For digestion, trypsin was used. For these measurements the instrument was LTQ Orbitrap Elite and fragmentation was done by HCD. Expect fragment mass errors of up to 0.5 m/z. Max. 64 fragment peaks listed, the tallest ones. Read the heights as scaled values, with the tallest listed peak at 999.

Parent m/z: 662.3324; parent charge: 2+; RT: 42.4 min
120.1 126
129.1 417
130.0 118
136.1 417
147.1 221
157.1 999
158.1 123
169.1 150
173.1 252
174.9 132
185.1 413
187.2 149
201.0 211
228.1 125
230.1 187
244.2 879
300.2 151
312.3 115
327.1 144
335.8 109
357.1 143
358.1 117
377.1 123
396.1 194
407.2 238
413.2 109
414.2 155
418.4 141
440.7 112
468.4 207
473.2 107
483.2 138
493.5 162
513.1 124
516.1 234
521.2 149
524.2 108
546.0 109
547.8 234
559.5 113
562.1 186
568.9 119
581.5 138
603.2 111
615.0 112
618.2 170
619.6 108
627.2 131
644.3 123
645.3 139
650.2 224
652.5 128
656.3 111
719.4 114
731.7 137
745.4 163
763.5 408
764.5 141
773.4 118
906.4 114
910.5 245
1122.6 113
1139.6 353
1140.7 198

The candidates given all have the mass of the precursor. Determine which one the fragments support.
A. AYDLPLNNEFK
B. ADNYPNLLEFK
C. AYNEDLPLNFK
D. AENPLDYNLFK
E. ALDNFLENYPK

E, that is, ALDNFLENYPK. Matched b and y ions by option: 3 for A, 5 for B, 5 for C, 6 for D and 13 for E.

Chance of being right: 99%
Fragment matches: 120.1 is imm F, 129.1 is y1-H2O, 136.1 is imm Y, 147.1 is y1, 157.1 is a2, 185.1 is b2, 244.2 is y2, 300.2 is b3, 407.2 is y3, 414.2 is b4, 521.2 is y4, 650.2 is y5, 656.3 is b6-H2O, 745.4 is y6-H2O, 763.5 is y6, 764.5 is y6 isotope, 910.5 is y7, 1139.6 is y9, 1140.7 is y9 isotope